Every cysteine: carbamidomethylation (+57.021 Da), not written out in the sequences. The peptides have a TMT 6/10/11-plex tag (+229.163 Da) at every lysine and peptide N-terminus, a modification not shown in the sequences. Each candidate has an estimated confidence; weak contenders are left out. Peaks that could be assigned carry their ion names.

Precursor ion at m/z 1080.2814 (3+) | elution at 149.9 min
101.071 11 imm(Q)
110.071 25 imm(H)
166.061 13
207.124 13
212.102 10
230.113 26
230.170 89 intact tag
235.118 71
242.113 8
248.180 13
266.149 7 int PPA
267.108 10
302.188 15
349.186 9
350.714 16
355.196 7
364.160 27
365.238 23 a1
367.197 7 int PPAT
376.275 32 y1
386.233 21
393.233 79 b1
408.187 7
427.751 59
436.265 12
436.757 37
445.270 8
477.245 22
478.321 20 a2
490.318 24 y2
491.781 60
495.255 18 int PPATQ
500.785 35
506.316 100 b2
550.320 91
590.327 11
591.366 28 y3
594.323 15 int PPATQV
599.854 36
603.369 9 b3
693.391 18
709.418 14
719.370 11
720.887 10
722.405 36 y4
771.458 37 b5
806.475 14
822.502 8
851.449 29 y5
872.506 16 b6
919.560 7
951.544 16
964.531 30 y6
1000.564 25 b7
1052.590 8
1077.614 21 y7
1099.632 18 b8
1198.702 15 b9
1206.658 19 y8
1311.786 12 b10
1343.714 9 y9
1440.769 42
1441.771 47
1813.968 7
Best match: YLPPATQVVLVSATLP(+15.99)HEILEMTNK
Confidence: 0.75
Competing matches: YLPPATQVVLVSATLPH(+15.99)EILEMTNK, probability 0.10
Organism: Mus musculus | Neutral mass: 3237.822 Da

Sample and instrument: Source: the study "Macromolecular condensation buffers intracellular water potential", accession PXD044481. Derived from Mus musculus. Conditions of this sample: material: primary lung fibroblasts; tmt channels: control, hypoosmotic, hyperosmotic, low temperature, high temperature (duplicates) mixed in one run. Proteolysis: trypsin. Recorded with HCD fragmentation (instrument: Q Exactive).